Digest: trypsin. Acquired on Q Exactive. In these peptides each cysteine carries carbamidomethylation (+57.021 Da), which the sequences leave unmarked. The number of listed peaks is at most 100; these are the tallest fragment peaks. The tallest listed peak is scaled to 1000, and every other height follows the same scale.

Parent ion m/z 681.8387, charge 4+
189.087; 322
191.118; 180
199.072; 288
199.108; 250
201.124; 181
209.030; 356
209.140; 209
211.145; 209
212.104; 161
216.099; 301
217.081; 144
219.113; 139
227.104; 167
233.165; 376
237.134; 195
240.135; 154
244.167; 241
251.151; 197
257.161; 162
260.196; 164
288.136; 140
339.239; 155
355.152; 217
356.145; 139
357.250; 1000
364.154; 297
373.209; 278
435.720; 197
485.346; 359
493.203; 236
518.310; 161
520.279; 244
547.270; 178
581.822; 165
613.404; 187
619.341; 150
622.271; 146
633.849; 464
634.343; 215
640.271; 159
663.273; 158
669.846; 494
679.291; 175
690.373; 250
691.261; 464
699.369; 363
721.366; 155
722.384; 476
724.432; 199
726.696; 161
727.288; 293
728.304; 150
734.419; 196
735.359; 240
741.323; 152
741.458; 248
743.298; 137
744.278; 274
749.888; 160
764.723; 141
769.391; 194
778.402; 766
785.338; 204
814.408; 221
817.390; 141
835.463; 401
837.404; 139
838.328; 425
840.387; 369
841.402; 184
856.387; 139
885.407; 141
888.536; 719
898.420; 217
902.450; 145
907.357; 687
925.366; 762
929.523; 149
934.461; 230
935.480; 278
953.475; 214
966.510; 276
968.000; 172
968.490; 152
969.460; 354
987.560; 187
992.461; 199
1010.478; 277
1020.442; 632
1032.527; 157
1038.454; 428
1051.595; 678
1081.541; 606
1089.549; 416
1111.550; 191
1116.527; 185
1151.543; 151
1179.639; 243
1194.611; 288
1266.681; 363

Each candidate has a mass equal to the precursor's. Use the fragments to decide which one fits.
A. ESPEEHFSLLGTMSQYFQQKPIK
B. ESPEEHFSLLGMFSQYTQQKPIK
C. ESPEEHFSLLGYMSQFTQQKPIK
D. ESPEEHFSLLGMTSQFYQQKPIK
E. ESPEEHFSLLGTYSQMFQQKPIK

Final answer: A, ESPEEHFSLLGTMSQYFQQKPIK. For the b and y ions, the match counts are 15 for A, 9 for B, 9 for C, 13 for D and 11 for E.

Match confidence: secure
Labelled peaks: 357.250 y3, 778.402 y13++, 925.366 b8-H2O, 888.536 y7, 1051.595 y8, 691.261 b6-H2O, 633.849 y10++, 1038.454 b9-H2O, 838.328 b7-H2O, 699.369 y11++, 1266.681 y10, 485.346 y4, 189.087 a2, 199.072 b2-H2O, 690.373 y11-H2O++, 741.458 y6, 1179.639 y9, 493.203 int(PEEH), 992.461 b17++, 724.432 y6-NH3, 769.391 y13-H2O++, 613.404 y5, 581.822 y9-NH3++, 260.196 y2, 749.888 y12++, 640.271 int(PEEHF), 339.239 y3-H2O, 1151.543 b10-H2O, 217.081 b2, 356.145 int(PEE)